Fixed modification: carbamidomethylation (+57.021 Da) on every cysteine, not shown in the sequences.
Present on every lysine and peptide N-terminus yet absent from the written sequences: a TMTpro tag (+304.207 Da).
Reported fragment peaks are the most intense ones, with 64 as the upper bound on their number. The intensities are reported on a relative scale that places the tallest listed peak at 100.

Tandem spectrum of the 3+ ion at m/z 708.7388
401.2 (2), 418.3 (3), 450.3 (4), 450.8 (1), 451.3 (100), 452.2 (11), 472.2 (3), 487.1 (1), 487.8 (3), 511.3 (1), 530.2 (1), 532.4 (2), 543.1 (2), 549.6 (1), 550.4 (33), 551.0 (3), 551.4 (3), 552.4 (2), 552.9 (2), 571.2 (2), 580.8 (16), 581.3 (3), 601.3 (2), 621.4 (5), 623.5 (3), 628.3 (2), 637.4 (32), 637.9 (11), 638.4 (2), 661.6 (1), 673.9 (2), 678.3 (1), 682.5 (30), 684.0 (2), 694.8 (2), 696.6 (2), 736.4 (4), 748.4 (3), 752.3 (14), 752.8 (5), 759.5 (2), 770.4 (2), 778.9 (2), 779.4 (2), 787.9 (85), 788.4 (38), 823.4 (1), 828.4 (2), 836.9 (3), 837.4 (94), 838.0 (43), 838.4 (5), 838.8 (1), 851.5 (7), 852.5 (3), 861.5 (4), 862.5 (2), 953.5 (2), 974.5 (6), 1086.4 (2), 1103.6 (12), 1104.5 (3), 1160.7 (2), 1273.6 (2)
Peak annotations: 451.3 y1 +K, 550.4 y2 +V, 621.4 y3 +A, 736.4 y4 +D, 851.5 y5 +D, 418.3 b1 +I, 748.4 b5, 861.5 b6 +L, 974.5 b7 +L, 487.8 b7(2+), 1103.6 b8 +E, 1160.7 b9 +G, 580.8 b9(2+), 1273.6 b10 +I, 637.4 b10(2+), 694.8 b11(2+) +D, 752.3 b12(2+) +D, 787.9 b13(2+) +A, 837.4 b14(2+) +V, 623.5 y9-18(2+), 778.9 b13-18(2+), 828.4 b14-18(2+), 452.2 y1 iso1, 852.5 y5 iso1, 862.5 b6 iso1, 1104.5 b8 iso1
Peptide: IGSGELLEGIDDAVK (prob. 99%)
Formula: C81[13C]14H160N18[15N]4O31; Protein's organism: Streptomyces formicae; Termini: one end was not made by the enzyme

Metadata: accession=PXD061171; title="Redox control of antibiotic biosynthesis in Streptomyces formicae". Organism(s): Streptomyces formicae. Sample conditions: material: whole-cell biomass; medium: SFM agar; time: 5 days growth. Digestion protease: trypsin. Fragmentation by CID; spectra measured on Orbitrap Eclipse. Low-resolution MS/MS; allow 0.5 m/z on fragment masses.